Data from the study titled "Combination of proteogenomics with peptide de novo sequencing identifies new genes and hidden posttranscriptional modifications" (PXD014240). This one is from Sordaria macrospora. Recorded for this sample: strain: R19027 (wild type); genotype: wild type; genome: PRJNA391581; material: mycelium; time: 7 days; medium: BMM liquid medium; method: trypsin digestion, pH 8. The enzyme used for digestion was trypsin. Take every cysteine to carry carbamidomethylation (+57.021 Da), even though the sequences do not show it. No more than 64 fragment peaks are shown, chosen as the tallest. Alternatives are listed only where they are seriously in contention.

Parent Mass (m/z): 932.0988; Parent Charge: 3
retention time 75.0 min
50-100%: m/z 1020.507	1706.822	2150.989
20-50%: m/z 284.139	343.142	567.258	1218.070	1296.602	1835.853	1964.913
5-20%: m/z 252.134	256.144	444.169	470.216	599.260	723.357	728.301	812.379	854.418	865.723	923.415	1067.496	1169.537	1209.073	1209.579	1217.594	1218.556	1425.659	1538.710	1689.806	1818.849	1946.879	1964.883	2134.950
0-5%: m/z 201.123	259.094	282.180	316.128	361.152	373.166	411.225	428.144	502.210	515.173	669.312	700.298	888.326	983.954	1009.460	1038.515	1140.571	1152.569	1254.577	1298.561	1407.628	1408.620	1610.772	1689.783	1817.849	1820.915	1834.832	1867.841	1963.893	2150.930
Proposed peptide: ISCPWWEEPAIESGNW[Oxidation]LRPCYK
Match probability: 0.75
Next best: -
Precursor neutral mass: 2793.275 Da
Assigned peaks: b2+ (201.123), internal-PW-CO (256.144), internal-EE (259.094), internal-PAI (282.180), internal-PW (284.139), internal-WE (316.128), b3-H2O+ (343.142), b3+ (361.152), internal-WW (373.166), internal-EPAI (411.225), internal-CPW (444.169), internal-PWW (470.216), internal-WWE (502.210), y4+ (567.258), internal-PWWE (599.260), y5+ (723.357), internal-PWWEE (728.301), y7+ (1038.515), y17-NH3++ (1067.496), y8+ (1152.569), y9+ (1209.579), y10+ (1296.602), y11-H2O+ (1407.628), y11-NH3+ (1408.620), y11+ (1425.659), y14-NH3+ (1689.806), y14+ (1706.822), y15-H2O+ (1817.849), y15-NH3+ (1818.849), y15+ (1835.853), y16-H2O+ (1946.879), y16+ (1964.913), y17+ (2150.989)